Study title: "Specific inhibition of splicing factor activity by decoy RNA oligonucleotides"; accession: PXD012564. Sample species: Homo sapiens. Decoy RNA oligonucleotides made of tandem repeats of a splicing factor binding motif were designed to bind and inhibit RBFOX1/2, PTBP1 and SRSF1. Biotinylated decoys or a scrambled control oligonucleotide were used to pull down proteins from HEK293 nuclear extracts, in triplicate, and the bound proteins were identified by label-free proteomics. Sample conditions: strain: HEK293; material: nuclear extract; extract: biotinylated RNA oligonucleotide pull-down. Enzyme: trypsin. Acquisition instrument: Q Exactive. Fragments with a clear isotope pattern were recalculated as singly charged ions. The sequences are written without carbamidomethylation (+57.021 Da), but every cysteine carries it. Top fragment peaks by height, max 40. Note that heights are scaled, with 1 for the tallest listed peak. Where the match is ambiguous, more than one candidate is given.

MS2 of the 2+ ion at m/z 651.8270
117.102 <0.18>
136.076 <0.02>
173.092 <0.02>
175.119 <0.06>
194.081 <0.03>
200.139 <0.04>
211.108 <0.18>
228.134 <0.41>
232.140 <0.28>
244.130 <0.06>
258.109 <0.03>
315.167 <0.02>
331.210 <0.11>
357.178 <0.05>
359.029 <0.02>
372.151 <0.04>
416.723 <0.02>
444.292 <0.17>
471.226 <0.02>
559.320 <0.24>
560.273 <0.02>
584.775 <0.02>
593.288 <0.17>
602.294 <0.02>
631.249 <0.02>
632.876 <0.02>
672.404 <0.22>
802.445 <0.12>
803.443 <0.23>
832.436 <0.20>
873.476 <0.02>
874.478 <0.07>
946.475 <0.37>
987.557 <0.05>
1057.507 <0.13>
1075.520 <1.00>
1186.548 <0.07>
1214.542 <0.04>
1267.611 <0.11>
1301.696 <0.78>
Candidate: VQENCIDLVGR (prob. 99%)
Mods: only the fixed ones | Chemical formula: C53H91N17O19S | Theoretical neutral mass: 1301.6398 Da | Precursor error: -0.3 ppm | Intensity explained: 68% | Cleavages seen: 10 of 10 | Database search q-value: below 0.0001 | Protein's organism: Homo sapiens | Observed mass: 1301.639 Da | Residues the ladder does not order: none
Matched peaks:
y9+	1075.520
b2+	228.134
y8+	946.475
y2+	232.140
y5+	559.320
y6+	672.404
y7+	832.436
b2-NH3+	211.108
y4+	444.292
y10-H2O++	593.288
y9-H2O+	1057.507
y3+	331.210
y10-NH3+	1186.548
y1+	175.119
b3+	357.178
internal QEN	372.151
a2+	200.139
internal QE	258.109
y10++	602.294
b5+	631.249
y7++	416.723
b4+	471.226